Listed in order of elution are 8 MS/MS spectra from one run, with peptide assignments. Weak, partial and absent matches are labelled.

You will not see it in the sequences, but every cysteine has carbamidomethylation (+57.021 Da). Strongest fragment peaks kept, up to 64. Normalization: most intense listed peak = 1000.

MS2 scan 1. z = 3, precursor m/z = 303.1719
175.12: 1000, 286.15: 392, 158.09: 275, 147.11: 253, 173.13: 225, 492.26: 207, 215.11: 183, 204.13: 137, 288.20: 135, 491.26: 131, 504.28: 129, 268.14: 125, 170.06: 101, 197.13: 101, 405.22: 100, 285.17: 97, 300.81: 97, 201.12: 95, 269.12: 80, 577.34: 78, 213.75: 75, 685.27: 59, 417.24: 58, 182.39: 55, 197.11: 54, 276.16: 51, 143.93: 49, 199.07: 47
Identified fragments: nothing assigned
First choice: no peptide assigned

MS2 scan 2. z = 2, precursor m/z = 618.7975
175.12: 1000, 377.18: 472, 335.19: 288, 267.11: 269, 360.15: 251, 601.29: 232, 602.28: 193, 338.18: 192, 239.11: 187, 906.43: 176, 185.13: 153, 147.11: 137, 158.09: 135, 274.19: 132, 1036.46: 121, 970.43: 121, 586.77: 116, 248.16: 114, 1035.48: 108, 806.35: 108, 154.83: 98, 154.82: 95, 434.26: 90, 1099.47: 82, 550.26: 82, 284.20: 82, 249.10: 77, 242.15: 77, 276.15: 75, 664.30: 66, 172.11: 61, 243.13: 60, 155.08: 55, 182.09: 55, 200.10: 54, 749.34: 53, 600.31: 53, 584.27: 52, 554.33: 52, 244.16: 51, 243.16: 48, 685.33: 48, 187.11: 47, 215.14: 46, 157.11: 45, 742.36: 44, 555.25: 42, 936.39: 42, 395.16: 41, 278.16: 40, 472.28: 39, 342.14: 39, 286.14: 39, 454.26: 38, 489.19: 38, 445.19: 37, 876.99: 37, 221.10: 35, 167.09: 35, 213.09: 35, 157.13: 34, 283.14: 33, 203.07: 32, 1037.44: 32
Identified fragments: 157.11 (y1-18), 158.09 (y1-17), 175.12 (y1), 338.18 (y2), 445.19 (b4), 550.26 (y4), 664.30 (y5), 1036.46 (y8)
First choice: ISEDKNPDYR, probability 80%

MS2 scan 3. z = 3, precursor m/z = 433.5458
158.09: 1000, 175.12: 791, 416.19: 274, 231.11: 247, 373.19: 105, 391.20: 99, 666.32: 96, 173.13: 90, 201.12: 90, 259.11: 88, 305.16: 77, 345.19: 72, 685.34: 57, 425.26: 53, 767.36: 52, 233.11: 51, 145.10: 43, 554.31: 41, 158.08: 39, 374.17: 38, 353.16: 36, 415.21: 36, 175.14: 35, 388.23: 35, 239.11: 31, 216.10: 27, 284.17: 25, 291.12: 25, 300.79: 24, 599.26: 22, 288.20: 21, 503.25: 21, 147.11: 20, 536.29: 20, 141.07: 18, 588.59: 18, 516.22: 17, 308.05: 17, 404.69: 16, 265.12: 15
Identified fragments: nothing assigned
First choice: unknown

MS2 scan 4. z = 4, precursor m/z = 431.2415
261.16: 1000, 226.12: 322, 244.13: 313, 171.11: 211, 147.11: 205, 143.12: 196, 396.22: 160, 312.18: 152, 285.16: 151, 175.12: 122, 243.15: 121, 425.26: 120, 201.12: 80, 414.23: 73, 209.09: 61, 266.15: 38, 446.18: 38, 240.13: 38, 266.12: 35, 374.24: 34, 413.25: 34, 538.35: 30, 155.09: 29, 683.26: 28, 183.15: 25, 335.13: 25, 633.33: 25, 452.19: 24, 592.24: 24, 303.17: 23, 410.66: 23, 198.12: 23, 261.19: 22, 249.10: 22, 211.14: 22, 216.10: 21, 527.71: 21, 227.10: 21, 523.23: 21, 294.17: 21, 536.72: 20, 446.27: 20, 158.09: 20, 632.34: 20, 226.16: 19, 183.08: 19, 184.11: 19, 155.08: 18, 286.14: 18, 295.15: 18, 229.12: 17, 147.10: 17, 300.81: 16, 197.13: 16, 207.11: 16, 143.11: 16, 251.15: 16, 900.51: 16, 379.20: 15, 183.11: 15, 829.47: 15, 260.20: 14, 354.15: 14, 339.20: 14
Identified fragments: 147.11 (y1), 216.10 (b2), 243.15 (b4(2+)), 244.13 (y2-17), 261.16 (y2), 374.24 (y3), 396.22 (y7(2+))
First choice: SQLRFWLQFAALNK, probability 40%

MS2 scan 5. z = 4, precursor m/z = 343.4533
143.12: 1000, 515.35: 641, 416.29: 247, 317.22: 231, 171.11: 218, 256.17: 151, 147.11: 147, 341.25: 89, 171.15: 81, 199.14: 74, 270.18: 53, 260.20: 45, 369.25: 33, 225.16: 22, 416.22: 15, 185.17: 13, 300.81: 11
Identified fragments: nothing assigned
First choice: no reliable match

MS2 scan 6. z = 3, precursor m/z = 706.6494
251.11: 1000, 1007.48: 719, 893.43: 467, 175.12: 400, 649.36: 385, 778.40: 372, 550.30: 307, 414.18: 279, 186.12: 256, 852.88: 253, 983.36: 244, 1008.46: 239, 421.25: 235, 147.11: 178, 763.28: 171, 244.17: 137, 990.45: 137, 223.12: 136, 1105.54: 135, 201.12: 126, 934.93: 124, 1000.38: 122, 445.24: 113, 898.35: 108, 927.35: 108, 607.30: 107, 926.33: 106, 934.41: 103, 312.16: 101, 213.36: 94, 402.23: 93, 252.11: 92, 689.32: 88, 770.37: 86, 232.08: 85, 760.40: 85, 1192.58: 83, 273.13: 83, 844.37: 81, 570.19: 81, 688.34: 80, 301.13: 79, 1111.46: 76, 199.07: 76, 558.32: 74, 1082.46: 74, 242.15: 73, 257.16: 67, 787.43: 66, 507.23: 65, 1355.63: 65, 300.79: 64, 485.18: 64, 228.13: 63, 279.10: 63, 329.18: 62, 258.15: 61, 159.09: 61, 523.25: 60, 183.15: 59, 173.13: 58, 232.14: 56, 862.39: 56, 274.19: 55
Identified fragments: nothing assigned
First choice: unknown

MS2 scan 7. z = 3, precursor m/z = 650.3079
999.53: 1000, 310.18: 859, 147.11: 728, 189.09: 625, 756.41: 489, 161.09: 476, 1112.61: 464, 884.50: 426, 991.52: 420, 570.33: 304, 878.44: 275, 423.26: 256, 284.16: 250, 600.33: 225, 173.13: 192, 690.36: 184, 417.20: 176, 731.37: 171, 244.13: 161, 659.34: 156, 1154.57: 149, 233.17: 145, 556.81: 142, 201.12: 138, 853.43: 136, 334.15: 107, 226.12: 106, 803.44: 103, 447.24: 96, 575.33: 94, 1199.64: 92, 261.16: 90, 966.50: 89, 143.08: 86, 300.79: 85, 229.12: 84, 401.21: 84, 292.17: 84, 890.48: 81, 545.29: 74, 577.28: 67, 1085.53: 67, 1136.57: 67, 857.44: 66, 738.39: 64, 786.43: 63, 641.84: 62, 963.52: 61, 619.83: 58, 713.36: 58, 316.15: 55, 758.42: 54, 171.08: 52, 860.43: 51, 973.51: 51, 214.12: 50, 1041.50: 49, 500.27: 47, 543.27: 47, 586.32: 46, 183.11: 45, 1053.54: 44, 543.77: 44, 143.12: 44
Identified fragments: nothing assigned
First choice: none found

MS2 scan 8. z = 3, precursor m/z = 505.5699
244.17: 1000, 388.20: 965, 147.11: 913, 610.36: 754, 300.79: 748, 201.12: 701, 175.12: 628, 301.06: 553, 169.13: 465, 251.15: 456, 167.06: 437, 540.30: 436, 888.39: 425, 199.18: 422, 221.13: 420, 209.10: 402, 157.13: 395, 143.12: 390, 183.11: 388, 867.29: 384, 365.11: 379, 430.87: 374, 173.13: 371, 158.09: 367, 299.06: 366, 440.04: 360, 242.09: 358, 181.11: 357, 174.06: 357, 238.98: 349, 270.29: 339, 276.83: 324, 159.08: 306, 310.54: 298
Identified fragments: nothing assigned
First choice: not identified

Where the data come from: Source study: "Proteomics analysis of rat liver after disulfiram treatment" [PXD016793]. The sample is from Rattus norvegicus. Liver homogenized in sodium deoxycholate buffer, reduced/alkylated (TCEP, chloroacetamide), trypsin digested, SDB-RPS StageTip cleanup; nanoLC C18 120 min gradient, Q Exactive HF-X DDA top20 HCD positive mode; MaxQuant LFQ. Sample conditions: strain: Sprague-Dawley; material: liver; treatment: disulfiram; dose: 100 mg/kg body weight; medium: standard diet; time: 12 weeks. Proteolysis: trypsin. Fragmentation method: HCD.